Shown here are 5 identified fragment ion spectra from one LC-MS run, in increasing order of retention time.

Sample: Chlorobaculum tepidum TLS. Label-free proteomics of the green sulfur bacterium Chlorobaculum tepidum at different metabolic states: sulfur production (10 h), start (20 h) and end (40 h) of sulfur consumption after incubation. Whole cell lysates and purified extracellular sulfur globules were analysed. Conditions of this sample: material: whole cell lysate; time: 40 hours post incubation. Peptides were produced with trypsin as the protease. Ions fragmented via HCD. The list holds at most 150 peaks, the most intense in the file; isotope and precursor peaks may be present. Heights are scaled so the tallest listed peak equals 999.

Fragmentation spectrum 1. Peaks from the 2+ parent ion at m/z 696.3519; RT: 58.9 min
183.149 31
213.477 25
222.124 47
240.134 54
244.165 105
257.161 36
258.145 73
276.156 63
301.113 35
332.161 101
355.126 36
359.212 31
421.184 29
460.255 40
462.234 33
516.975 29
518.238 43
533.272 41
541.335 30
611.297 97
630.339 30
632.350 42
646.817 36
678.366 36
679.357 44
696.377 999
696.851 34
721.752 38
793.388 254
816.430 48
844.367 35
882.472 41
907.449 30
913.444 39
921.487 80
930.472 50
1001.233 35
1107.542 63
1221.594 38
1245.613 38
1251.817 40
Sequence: VANGEKPYAWEK (99%)
Fragment ions: 793.388 is y6 | 332.161 is internal-PYA | 611.297 is y10 2+ | 921.487 is y7 | 258.145 is y2-H2O | 1107.542 is y9 | 276.156 is y2 | 930.472 is b9 | 518.238 is internal-PYAW | 533.272 is y4 | 460.255 is internal-KPYA | 913.444 is b9-NH3 | 1221.594 is y10 | 257.161 is a3 | 678.366 is b7-H2O | 646.817 is y11 2+ | 301.113 is internal-NGE | 462.234 is y3 | 421.184 is internal-YAW

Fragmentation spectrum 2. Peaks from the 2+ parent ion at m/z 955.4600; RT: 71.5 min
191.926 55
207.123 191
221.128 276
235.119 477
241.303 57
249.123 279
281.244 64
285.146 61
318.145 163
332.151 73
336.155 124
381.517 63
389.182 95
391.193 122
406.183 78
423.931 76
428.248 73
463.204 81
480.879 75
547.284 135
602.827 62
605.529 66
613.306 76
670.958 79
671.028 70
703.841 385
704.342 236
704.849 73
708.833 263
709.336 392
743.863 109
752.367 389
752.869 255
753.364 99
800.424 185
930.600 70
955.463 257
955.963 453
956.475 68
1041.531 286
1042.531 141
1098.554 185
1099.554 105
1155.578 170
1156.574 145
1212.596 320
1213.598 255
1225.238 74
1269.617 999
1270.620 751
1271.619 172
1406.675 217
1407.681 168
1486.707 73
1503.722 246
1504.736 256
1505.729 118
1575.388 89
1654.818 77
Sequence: TFSAPHGGGGPGSGPVGVSER (99%)
Fragment ions: 1269.617 is y15 | 1270.620 is y15 iso1 | 235.119 is internal-PH | 955.963 is prec 2+ iso1 | 752.367 is y17 2+ | 703.841 is y16 2+ | 1212.596 is y14 | 1041.531 is y11 | 249.123 is b2 | 221.128 is a2 | 955.463 is prec 2+ | 1504.736 is y17 iso1 | 1213.598 is y14 iso1 | 752.869 is y17 2+ iso1 | 1503.722 is y17 | 704.342 is y16 2+ iso1 | 1406.675 is y16 | 207.123 is internal-PH-CO | 1098.554 is y12 | 800.424 is y8 | 1271.619 is y15 iso2 | 1155.578 is y13 | 1407.681 is y16 iso1 | 318.145 is b3-H2O | 1156.574 is y13 iso1 | 1042.531 is y11 iso1 | 547.284 is y5 | 336.155 is b3 | 391.193 is y3 | 1505.729 is y17 iso2 | 1099.554 is y12 iso1 | 753.364 is y17 2+ iso2 | 389.182 is b4-H2O | 463.204 is internal-PHGGGG | 406.183 is internal-PHGGG | 704.849 is y16 2+ iso2 | 1486.707 is y17-NH3

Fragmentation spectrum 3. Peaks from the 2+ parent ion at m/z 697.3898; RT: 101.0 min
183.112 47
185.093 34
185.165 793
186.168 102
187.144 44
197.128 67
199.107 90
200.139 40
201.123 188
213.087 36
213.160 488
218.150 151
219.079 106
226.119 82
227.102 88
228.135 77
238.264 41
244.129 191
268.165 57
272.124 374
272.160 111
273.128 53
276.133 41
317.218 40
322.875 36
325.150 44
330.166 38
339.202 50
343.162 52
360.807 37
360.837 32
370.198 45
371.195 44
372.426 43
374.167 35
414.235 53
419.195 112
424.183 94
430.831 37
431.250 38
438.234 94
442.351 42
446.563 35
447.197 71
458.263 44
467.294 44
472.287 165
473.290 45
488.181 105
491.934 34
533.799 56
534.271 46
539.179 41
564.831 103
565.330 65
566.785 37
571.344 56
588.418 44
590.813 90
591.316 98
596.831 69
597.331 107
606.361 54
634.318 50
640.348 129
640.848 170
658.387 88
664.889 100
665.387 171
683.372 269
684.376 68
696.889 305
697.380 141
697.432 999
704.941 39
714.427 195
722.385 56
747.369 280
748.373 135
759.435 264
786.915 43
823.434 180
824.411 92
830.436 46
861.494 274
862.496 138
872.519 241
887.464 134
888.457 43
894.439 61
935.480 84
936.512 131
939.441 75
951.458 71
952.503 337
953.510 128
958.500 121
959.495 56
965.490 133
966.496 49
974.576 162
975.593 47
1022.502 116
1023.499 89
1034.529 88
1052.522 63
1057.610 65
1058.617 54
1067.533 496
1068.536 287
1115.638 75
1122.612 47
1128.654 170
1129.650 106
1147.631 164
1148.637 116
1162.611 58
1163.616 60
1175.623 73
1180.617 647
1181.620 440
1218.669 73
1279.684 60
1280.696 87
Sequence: ITDKLTSLM[Oxidation]SLR (90%)
Fragment ions: 759.435 is b7 | 872.519 is b8 | 823.434 is y7 | 665.387 is prec-CH4SO 2+ | 640.848 is y11 2+ | 936.512 is y8 | 658.387 is y6-CH4SO | 1280.696 is y11 | 1115.638 is y10-CH4SO | 197.128 is b2-H2O | 1163.616 is y10-NH3 iso1 | 1162.611 is y10-NH3 | 571.344 is b5 | 722.385 is y6 | 458.263 is b4 | 187.144 is a2 | 330.166 is b3
Probable co-eluting peptide: TVAM[Oxidation]IFNKPSLR (2+), giving 201.123 is b2 | 272.160 is b3 | 419.195 is b4 | 472.287 is y4 | 714.427 is y6 | 861.494 is y7 | 974.576 is y8

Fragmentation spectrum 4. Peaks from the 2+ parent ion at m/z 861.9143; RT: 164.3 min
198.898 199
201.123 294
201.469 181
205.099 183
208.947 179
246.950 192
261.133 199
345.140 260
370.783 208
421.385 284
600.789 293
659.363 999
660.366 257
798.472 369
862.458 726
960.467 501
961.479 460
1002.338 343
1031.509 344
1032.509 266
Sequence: SLTQDFAWDWGAGLR (90%)
Fragment ions: 659.363 is y6 | 960.467 is y8 | 961.479 is y8 iso1 | 1031.509 is y9 | 201.123 is b2 | 1032.509 is y9 iso1 | 345.140 is internal-TQD | 660.366 is y6 iso1

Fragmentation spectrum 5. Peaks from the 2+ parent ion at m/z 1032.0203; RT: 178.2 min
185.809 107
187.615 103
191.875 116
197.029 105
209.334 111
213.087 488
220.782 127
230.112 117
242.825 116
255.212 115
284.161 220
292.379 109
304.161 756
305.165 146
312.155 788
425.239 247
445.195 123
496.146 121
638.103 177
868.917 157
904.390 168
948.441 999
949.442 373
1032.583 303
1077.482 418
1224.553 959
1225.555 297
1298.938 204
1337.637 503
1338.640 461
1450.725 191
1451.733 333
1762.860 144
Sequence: TSIPDVLLFEPEVFGDER (90%)
Fragment ions: 948.441 is y8 | 1224.553 is y10 | 312.155 is internal-PDV | 304.161 is y2 | 1337.637 is y11 | 213.087 is internal-PD | 1338.640 is y11 iso1 | 1077.482 is y9 | 949.442 is y8 iso1 | 1451.733 is y12 iso1 | 1225.555 is y10 iso1 | 425.239 is internal-IPDV | 284.161 is b3-H2O | 1450.725 is y12 | 305.165 is y2 iso1